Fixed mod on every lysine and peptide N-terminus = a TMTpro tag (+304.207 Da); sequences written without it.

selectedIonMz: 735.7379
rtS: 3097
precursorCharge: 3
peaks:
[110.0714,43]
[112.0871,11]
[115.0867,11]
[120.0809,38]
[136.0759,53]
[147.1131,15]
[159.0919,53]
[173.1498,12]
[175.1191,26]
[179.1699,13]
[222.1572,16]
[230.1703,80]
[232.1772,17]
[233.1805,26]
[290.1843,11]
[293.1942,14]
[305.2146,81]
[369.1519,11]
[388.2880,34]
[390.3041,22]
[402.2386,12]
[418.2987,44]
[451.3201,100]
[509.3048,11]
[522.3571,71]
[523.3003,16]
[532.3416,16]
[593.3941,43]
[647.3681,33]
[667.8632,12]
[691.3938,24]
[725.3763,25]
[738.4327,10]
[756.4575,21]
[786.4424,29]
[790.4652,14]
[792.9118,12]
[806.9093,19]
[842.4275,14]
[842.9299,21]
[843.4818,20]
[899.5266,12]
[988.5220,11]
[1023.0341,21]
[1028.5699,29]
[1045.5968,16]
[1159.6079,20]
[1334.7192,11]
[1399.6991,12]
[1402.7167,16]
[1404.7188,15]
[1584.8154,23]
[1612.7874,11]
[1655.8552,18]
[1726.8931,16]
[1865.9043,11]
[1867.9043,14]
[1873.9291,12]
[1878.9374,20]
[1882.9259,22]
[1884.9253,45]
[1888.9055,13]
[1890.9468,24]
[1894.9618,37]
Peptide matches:
1. LNDRIEMWSYAAK (99%)
Modifications: only the fixed ones
Formula: C87[13C]14H159N21[15N]4O27S
Intensity explained: 51%
Cleavages seen: 10 of 12
Organism: Homo sapiens
Neutral mass: 2204.192 Da
Ion assignments: y1 at 451.32, y2 at 522.36, y3 at 593.39, y4 at 756.46, y5 at 843.48, b1 at 418.30, b2 at 532.34, b3 at 647.37, b4++ at 402.24, b6 at 1045.60, b6++ at 523.30, b9++ at 725.38, b10++ at 806.91, b11++ at 842.43, y11-H2O at 1655.86, b4-NH3 at 786.44, b5-NH3 at 899.53, b6-NH3 at 1028.57, b7-NH3 at 1159.61, a1 at 390.30, immonium R-NH3 at 112.09, immonium Y at 136.08, immonium W at 159.09, intact tag at 305.21, b11++ isotope at 842.93

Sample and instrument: Organism of origin: Homo sapiens. Recorded for this sample: strain: LNCaP; material: nuclear lysate. The protease here was trypsin. Instrument: Orbitrap Exploris 480; fragmentation: HCD.